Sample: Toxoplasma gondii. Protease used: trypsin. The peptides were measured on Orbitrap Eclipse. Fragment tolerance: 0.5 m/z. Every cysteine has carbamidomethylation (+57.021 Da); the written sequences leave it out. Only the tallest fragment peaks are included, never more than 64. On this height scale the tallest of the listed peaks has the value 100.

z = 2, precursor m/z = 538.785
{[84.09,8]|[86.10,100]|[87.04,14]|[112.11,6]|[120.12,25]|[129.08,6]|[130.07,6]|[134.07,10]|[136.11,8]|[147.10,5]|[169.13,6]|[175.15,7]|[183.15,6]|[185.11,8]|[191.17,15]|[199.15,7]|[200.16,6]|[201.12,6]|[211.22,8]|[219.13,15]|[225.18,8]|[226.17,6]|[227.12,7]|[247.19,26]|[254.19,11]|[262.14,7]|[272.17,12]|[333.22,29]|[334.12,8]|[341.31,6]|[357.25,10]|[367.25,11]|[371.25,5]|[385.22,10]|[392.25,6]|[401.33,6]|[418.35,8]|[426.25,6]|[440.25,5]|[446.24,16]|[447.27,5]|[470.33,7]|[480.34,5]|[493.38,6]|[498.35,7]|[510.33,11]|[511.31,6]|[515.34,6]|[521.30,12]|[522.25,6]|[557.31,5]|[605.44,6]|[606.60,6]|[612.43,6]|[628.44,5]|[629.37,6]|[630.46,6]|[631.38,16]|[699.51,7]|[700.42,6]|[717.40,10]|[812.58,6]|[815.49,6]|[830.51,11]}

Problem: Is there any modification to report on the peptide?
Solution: Negative.

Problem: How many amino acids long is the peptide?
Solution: 10 amino acid residues.

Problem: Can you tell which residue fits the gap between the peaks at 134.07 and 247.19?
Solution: The two peaks differ by 113.12; this matches leucine or isoleucine (L/I), residue mass 113.08.

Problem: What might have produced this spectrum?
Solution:
- AFNLPSSILD, confident, 99%

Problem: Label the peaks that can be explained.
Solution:
imm. L/I 86.10
imm. F 120.12
y1 134.07
a2 191.17
b2 219.13
y2 247.19
b3 333.22
a4 418.35
b4 446.24
y4 447.27
a5 515.34
b6-18 612.43
y6 631.38
b7 717.40
b8 830.51

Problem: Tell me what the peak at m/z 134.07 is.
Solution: The ion observed at m/z 134.07 is y1. It represents the last residue (D), charge 1+.

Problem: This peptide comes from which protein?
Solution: Acetyltransferase, GNAT family protein (TGME49_305450, S8EYH3), residues 510 to 519.

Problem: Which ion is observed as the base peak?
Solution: m/z 86.10: imm. L/I, the immonium ion of leucine or isoleucine.

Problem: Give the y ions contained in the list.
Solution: y1, y2, y4 and y6.